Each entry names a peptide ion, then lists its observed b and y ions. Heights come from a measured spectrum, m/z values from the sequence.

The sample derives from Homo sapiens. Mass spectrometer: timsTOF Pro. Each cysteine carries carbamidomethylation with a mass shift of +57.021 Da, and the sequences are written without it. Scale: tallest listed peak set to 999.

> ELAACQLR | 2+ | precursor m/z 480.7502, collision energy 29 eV
288.203:306 <y2>
314.171:635 <b3>
385.208:380 <b4>
416.262:228 <y3>
576.292:600 <y4>
647.329:263 <y5>
718.366:999 <y6>

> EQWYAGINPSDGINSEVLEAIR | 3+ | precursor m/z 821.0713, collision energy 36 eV
359.240:605 <y3>
444.188:339 <b3>
488.283:497 <y4>
601.367:678 <y5>
607.251:509 <b4>
678.288:363 <b5>
700.435:587 <y6>
701.862:666 <y13 2+>
735.310:545 <b6>
750.389:999 <y14 2+>
807.410:866 <y15 2+>
829.478:406 <y7>
848.394:279 <b7>
916.510:236 <y8>
962.437:170 <b8>
1009.513:563 <y19 2+>
1030.553:430 <y9>
1102.553:345 <y20 2+>
1200.658:448 <y11>
1402.717:151 <y13>
1431.654:430 <b13>
1499.770:303 <y14>

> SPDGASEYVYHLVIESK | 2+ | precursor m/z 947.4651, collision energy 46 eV
300.119:999 <b3>
357.140:583 <b4>
363.187:441 <y3>
428.178:243 <b5>
476.271:374 <y4>
515.210:378 <b6>
575.340:277 <y5>
644.252:407 <b7>
688.424:424 <y6>
807.316:327 <b8>
825.483:139 <y7>
906.384:353 <b9>
988.546:218 <y8>
1087.615:562 <y9>
1250.678:193 <y10>
1319.590:252 <b12>
1418.659:197 <b13>
1466.753:281 <y12>
1537.790:306 <y13>
1660.785:201 <b15>

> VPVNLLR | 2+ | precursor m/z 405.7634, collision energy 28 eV
288.203:665 <y2>
401.287:326 <y3>
410.240:193 <b4>
515.330:999 <y4>
523.324:119 <b5>
614.398:723 <y5>
711.451:480 <y6>

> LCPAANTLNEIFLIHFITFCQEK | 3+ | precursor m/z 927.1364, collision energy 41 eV
274.122:770 <b2>
442.212:233 <b4>
513.249:246 <b5>
564.245:656 <y4>
605.290:379 <y9 2+>
627.292:612 <b6>
661.832:999 <y10 2+>
728.340:246 <b7>
848.450:40 <y13 2+>
925.445:827 <y7>
927.982:444 <b16 2+>
969.993:515 <y15 2+>
1072.513:973 <y8>
1134.080:282 <y18 2+>
1205.117:198 <y20 2+>
1209.572:321 <y9>
1253.644:528 <y21 2+>
1322.656:409 <y10>
1457.746:141 <b13>
1582.809:374 <y12>

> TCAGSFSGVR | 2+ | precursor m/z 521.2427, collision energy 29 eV
274.187:999 <y2>
565.309:571 <y5>
652.341:490 <y6>
709.363:508 <y7>
780.400:687 <y8>

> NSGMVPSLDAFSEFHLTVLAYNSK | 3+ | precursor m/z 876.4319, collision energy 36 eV
259.104:659 <b3>
390.144:482 <b4>
489.213:856 <b5>
511.251:537 <y4>
582.288:584 <y5>
586.265:795 <b6>
695.372:883 <y6>
921.457:442 <y16 2+>
1008.572:224 <y9>
1070.042:999 <y19 2+>
1119.576:517 <y20 2+>
1145.631:360 <y10>
1185.096:496 <y21 2+>
1213.607:564 <y22 2+>

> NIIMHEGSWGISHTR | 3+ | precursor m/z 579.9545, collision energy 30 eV
413.226:255 <y3>
472.241:495 <y8 2+>
472.259:999 <b4>
500.258:387 <y4>
565.273:407 <y10 2+>
670.363:500 <y6>
755.865:230 <y13 2+>
856.442:514 <y7>
882.414:328 <b8>
1000.496:607 <y9>
1125.515:407 <b10>
1129.538:465 <y10>

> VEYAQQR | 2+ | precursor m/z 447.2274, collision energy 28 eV
303.178:626 <y2>
431.236:541 <y3>
463.219:463 <b4>
502.273:999 <y4>
665.337:757 <y5>
794.379:683 <y6>

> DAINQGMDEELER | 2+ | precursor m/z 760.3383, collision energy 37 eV
300.155:660 <b3>
414.198:678 <b4>
546.288:467 <y4>
599.278:999 <b6>
675.331:229 <y5>
730.319:733 <b7>
790.358:724 <y6>
845.346:834 <b8>
921.398:706 <y7>
974.388:82 <b9>
978.420:504 <y8>
1106.478:596 <y9>
1216.515:119 <b11>
1220.521:623 <y10>

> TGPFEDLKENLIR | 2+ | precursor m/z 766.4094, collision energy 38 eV
401.287:735 <y3>
515.330:619 <y4>
532.240:892 <b5>
644.373:636 <y5>
647.267:537 <b6>
760.351:272 <b7>
772.468:999 <y6>
885.552:710 <y7>
1000.579:768 <y8>
1017.489:528 <b9>
1129.621:726 <y9>

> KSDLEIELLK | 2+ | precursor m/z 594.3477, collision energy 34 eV
260.197:910 <y2>
331.161:492 <b3>
502.324:663 <y4>
573.288:597 <b5>
615.408:515 <y5>
686.372:708 <b6>
815.415:999 <b7>
857.534:604 <y7>
928.499:440 <b8>
972.561:656 <y8>
1059.593:529 <y9>

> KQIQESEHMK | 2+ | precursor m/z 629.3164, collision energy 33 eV
370.245:690 <b3>
544.255:436 <y4>
631.287:297 <y5>
714.378:497 <b6>
760.329:696 <y6>
843.421:999 <b7>
888.388:612 <y7>
980.480:170 <b8>
1001.472:515 <y8>
1129.531:145 <y9>

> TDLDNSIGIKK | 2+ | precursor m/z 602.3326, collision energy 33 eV
330.166:536 <b3>
559.236:469 <b5>
645.429:973 <y6>
759.352:999 <b7>
874.499:870 <y8>
1057.552:623 <b10>
1102.610:335 <y10>